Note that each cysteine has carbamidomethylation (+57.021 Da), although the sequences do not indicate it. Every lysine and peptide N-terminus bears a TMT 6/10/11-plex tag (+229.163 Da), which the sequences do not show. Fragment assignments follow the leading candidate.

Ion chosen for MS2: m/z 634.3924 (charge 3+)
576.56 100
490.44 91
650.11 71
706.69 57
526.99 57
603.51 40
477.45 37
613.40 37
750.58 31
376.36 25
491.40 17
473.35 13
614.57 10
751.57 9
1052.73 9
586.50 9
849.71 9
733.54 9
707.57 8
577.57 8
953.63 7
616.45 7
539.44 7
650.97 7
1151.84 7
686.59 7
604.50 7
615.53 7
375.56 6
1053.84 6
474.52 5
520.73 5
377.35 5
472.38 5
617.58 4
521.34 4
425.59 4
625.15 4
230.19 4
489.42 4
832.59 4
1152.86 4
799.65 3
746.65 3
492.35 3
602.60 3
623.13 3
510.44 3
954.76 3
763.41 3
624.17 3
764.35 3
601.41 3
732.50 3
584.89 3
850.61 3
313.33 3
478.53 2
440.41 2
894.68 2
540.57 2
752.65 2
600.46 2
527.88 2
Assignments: 376.36 [y1]; 490.44 [y2]; 603.51 [y3]; 750.58 [y4]; 849.71 [y5]; 613.40 [b4]; 953.63 [b7]; 477.45 [b7 2+]; 1052.73 [b8]; 526.99 [b8 2+]; 1151.84 [b9]; 576.56 [b9 2+]; 650.11 [b10 2+]; 706.69 [b11 2+]; 472.38 [y2-H2O]; 473.35 [y2-NH3]; 586.50 [y3-NH3]; 733.54 [y4-NH3]; 832.59 [y5-NH3]; 440.41 [b2-NH3]; 377.35 [y1 M+1]; 474.52 [y2-NH3 M+1]; 491.40 [y2 M+1]; 604.50 [y3 M+1]; 614.57 [b4 M+1]; 751.57 [y4 M+1]; 850.61 [y5 M+1]; 954.76 [b7 M+1]; 1053.84 [b8 M+1]; 1152.86 [b9 M+1]
ID: QVGVP(ox)NIVVFLNK
Confidence: 0.70
Other contenders: none
Observed mass: 1900.155 Da

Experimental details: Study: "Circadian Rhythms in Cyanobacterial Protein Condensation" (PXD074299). The sample material stems from Synechococcus elongatus PCC 7942 = FACHB-805. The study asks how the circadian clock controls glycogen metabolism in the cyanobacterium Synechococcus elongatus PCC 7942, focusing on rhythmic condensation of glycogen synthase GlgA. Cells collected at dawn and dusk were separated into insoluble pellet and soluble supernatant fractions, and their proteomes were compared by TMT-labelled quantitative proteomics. Conditions of this sample: strain: PCC 7942; time: dusk; extract: soluble supernatant fraction. For digestion, trypsin was used. Acquisition: CID on Orbitrap Fusion Lumos. Fragment tolerance: 0.5 m/z.